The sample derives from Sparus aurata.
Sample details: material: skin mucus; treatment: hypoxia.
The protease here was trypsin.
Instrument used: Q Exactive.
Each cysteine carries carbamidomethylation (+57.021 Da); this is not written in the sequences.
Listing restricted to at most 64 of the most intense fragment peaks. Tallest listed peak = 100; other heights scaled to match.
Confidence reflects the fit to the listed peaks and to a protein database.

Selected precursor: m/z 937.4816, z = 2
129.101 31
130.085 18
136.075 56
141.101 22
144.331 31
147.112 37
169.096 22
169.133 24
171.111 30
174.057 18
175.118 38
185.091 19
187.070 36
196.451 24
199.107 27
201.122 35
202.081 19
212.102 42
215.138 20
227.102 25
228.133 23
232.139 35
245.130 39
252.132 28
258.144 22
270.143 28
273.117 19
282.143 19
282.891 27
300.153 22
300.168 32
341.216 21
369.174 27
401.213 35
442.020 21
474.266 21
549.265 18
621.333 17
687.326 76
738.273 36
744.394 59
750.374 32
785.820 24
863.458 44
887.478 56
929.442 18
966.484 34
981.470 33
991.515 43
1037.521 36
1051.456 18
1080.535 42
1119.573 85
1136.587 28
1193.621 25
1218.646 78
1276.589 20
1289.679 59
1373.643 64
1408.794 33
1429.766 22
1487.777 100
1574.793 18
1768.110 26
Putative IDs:
#1 EGLSPTAVQQLEFLEGR, 90%
Mods: none; Molecular formula: C82H132N22O28; Bonds covered: 13 of 16; Source protein: Coiled-coil and C2 domain-containing protein 1B (CC2D1B, A0A671VJC8); Protein positions: 545-561; Measured neutral mass: 1872.949 Da; Stretches of unproven order: E1-G2, P5-T6, L14-E15
Peak labels: 1487.777 (y13) | 1119.573 (y9) | 1218.646 (y10) | 744.394 (y13++) | 1289.679 (y11) | 863.458 (y7) | 991.515 (y8) | 175.118 (y1) | 187.070 (b2) | 232.139 (y2) | 750.374 (y6) | 270.143 (internal PTA) | 252.132 (internal PTA-H2O) | 369.174 (b4-H2O) | 300.153 (b3) | 258.144 (internal GLS) | 474.266 (y4) | 282.143 (b3-H2O) | 621.333 (y5)